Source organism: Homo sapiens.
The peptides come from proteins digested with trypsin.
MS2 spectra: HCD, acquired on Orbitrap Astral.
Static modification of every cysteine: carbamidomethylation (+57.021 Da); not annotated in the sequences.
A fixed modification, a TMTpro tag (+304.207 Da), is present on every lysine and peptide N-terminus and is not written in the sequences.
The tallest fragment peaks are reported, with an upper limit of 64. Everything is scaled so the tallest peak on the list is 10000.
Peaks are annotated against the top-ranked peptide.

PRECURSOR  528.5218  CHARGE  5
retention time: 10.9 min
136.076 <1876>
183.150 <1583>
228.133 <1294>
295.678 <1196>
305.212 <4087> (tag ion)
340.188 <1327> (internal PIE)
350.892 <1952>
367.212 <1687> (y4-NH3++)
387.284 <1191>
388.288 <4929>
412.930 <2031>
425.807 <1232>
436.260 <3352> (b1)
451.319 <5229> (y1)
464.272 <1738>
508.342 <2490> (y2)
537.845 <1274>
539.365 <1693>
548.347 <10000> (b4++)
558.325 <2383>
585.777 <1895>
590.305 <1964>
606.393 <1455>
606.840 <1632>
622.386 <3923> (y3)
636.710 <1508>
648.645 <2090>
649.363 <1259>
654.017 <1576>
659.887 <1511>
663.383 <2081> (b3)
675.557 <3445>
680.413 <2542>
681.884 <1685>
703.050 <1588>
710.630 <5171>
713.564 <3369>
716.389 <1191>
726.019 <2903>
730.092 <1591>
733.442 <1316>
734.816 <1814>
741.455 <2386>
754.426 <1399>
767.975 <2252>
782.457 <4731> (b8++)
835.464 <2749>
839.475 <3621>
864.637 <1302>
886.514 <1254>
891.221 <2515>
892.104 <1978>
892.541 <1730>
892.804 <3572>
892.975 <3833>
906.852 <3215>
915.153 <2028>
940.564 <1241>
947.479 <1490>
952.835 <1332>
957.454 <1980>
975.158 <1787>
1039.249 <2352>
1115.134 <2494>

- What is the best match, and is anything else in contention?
  MLNKPIEEIIVQNGK, almost certain, 99%

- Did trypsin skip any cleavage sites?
  None were missed.

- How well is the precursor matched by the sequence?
  The calculated m/z is 528.5215, so the error is +0.6 ppm.

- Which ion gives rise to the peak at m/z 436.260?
  Assignment for m/z 436.260: b1, i.e. the first residue (M), charge 1+.

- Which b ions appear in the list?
  b1, b3, b4 and b8.